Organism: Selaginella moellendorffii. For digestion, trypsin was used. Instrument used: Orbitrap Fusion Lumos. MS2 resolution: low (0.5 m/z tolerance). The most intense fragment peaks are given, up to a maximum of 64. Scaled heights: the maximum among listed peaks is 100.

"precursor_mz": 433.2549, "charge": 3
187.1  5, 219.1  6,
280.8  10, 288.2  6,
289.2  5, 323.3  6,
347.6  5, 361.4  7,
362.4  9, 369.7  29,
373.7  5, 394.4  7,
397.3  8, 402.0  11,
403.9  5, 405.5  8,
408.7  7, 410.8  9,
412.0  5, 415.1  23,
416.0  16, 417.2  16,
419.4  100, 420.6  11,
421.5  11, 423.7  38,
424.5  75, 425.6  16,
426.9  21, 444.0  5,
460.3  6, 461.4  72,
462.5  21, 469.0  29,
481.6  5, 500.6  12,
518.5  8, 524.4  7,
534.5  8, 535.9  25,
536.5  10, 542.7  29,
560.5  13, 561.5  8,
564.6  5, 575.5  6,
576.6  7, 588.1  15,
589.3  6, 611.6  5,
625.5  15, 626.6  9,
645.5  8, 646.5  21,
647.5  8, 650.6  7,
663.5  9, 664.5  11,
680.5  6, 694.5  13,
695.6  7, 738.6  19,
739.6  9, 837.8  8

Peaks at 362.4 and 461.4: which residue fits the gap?
The two peaks differ by 99.0; this matches valine (V), residue mass 99.1.

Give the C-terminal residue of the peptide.
K = lysine.

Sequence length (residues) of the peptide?
Length: 12 residues.

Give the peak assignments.
mz,ion
280.8,y5++
362.4,y3
369.7,b7++
394.4,y7++
419.4,b8++
461.4,y4
462.5,y4 isotope
469.0,b9++
542.7,y10++
560.5,y5
576.6,b11++
625.5,b6
738.6,b7
739.6,b7 isotope
837.8,b8

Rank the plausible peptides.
{"DVKPANLVVTNK": "98%"}

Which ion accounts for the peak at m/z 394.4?
The identity of the m/z 394.4 peak is y7++: the last 7 residues (NLVVTNK), charge 2+.

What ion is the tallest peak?
The annotation at m/z 419.4 is b8++, which stands for the first 8 residues (DVKPANLV), charge 2+.